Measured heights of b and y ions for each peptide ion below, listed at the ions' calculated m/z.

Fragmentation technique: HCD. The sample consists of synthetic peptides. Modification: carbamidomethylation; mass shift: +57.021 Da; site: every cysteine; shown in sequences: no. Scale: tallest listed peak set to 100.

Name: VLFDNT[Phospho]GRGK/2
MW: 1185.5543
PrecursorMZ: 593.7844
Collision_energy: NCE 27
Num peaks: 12
147.113 11 y1
204.134 5 y2
213.160 64 b2
360.235 7 y3
417.257 16 y4
475.255 10 b4
487.708 100 y8++
544.250 64 y9++
712.314 19 y6
827.341 27 y7
974.409 88 y8
983.435 6 b8

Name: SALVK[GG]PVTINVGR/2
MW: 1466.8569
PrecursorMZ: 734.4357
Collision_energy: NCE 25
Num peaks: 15
159.076 2 b2
232.140 2 y2
272.160 19 b3
371.229 12 b4
445.252 4 y4
549.325 25 y9++
558.336 2 y5
598.859 13 y10++
613.367 28 b5
655.401 9 y11++
659.383 4 y6
758.452 2 y7
855.505 100 y8
1097.643 24 y9
1196.711 5 y10

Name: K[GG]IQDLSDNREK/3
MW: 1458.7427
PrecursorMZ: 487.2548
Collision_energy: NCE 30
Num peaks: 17
147.113 17 y1
273.653 43 y4++
331.167 9 y5++
356.229 27 b2
374.683 37 y6++
431.225 58 y7++
488.738 23 y8++
546.299 31 y4
552.768 100 y9++
599.315 43 b4
609.310 73 y10++
661.326 36 y5
712.399 9 b5
748.358 81 y6
861.442 13 y7
976.469 19 y8
1104.528 6 y9

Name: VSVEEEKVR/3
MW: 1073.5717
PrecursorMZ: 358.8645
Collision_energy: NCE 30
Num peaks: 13
175.119 28 y1
187.108 40 b2
266.166 1 y4++
274.187 13 y2
330.687 6 y5++
395.209 22 y6++
402.282 19 y3
444.743 24 y7++
488.259 28 y8++
531.325 27 y4
660.367 52 y5
789.410 100 y6
888.479 1 y7

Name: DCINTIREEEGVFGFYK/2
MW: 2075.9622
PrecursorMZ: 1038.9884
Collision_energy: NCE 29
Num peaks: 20
147.113 34 y1
276.065 31 b2
310.176 83 y2
457.245 12 y3
514.266 60 y4
659.291 14 b11++
661.334 73 y5
708.825 7 b12++
810.870 41 b14++
817.424 26 y7
844.918 13 y14++
981.475 100 y16++
1131.510 13 b9
1260.552 33 b10
1317.574 25 b11
1416.642 54 b12
1563.711 43 b13
1620.732 28 b14
1688.828 9 y14
1767.801 49 b15

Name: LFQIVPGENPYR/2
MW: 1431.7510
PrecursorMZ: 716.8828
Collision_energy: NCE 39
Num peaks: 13
175.119 9 y1
261.160 20 b2
389.218 42 b3
416.701 4 y7++
435.235 11 y3
502.302 3 b4
549.278 16 y4
678.321 2 y5
735.342 7 y6
832.395 100 y7
931.463 27 y8
1044.547 17 y9
1172.606 6 y10

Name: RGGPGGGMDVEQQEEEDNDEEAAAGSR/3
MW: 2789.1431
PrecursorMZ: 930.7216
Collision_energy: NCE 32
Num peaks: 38
175.119 12 y1
214.130 4 b2
262.151 7 y2
271.151 7 b3
319.172 45 y3
390.210 50 y4
393.172 11 b9++
425.226 7 b5
442.706 9 b10++
461.247 39 y5
482.247 9 b6
507.227 9 b11++
532.284 43 y6
539.268 12 b7
571.256 6 b12++
635.286 9 b13++
661.326 28 y7
670.309 18 b8
699.807 8 b14++
764.328 1 b15++
785.336 100 b9
790.369 31 y8
884.404 57 b10
905.396 20 y9
1003.414 2 y18++
1013.447 65 b11
1019.439 26 y10
1134.466 32 y11
1141.505 35 b12
1263.508 25 y12
1269.564 13 b13
1392.551 21 y13
1398.607 10 b14
1521.594 13 y14
1527.649 5 b15
1649.652 3 y15
1656.692 2 b16
1771.719 1 b17

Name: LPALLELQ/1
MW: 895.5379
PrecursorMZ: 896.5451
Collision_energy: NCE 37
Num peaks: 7
147.076 8 y1
211.144 17 b2
260.160 7 y2
282.181 100 b3
395.265 37 b4
508.349 6 b5
637.392 7 b6

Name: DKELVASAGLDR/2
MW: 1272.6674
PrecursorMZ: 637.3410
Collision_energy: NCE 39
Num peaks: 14
175.119 63 y1
244.129 28 b2
290.146 5 y2
345.182 3 y7++
373.172 41 b3
460.251 12 y4
486.256 10 b4
531.289 13 y5
585.324 3 b5
618.321 35 y6
689.358 100 y7
788.426 80 y8
901.510 61 y9
1030.553 45 y10